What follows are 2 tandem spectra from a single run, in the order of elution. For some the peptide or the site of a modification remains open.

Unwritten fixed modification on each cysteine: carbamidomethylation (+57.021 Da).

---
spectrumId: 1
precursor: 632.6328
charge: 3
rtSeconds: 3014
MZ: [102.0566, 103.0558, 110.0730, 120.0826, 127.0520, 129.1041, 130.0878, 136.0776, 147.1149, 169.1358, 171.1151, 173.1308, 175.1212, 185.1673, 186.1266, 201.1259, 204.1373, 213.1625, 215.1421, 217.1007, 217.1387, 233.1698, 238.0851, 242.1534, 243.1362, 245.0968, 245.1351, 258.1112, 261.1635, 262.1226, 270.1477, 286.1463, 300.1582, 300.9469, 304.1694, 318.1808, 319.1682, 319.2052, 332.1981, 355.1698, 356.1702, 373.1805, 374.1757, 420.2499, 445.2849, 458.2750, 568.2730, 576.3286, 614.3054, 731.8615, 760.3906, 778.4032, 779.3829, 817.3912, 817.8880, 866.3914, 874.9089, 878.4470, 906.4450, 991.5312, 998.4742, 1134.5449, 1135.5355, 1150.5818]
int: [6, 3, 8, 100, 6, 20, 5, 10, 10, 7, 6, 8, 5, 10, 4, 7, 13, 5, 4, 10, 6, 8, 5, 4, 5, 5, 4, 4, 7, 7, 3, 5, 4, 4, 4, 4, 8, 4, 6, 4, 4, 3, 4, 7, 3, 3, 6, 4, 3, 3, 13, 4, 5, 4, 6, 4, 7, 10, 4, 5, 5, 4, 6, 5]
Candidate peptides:
1. FNGDVEVHDGFFNVN[Deamidated]GK | fairly high
Labelled peaks: imm. E = 102.0566, imm. H = 110.0730, imm. F = 120.0826, y1-H2O = 129.1041, y1-NH3 = 130.0878, y1 = 147.1149, y2-H2O = 186.1266, y2 = 204.1373, b2-NH3 = 245.0968, b2 = 262.1226, y3 = 319.1682, y10++ = 568.2730, y13++ = 731.8615, y15++ = 817.8880, b16-H2O++ = 866.3914, y16++ = 874.9089, y9 = 998.4742, y10 = 1135.5355

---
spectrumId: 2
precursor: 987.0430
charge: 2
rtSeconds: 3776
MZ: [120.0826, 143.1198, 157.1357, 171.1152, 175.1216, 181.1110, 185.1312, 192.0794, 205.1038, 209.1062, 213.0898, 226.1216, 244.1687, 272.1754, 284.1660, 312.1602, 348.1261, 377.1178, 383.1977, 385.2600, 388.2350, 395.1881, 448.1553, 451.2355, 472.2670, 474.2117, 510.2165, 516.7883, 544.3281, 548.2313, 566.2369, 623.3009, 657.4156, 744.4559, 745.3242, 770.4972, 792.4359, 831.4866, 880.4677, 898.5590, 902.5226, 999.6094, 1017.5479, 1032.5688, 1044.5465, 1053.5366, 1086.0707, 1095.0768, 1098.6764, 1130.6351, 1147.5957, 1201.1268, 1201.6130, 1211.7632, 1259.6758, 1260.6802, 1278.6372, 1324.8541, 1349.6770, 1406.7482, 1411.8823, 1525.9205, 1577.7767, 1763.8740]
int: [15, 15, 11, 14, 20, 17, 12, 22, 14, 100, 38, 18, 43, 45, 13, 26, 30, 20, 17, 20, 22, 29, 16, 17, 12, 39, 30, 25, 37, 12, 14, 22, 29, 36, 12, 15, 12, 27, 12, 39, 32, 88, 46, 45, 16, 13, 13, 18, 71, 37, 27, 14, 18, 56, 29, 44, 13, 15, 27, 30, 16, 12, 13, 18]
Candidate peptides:
1. NN[Deamidated]M[Oxidation]ANSLLVTGAILGVNVR | medium
2. N[Deamidated]NM[Oxidation]ANSLLVTGAILGVNVR | very low
Labelled peaks (best match): y1 = 175.1216, b3 = 377.1178, y3 = 388.2350, b4 = 448.1553, y5 = 544.3281, y6 = 657.4156, y7 = 770.4972, y9 = 898.5590, y10 = 999.6094, y11 = 1098.6764, y12 = 1211.7632, y13 = 1324.8541, y14 = 1411.8823, y15 = 1525.9205

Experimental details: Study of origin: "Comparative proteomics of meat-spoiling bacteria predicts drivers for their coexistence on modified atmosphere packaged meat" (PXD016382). The sample: material: bacterial cells; medium: meat simulation medium; time: exponential growth phase. Protein cleavage by trypsin. These are HCD spectra acquired on Q Exactive HF-X.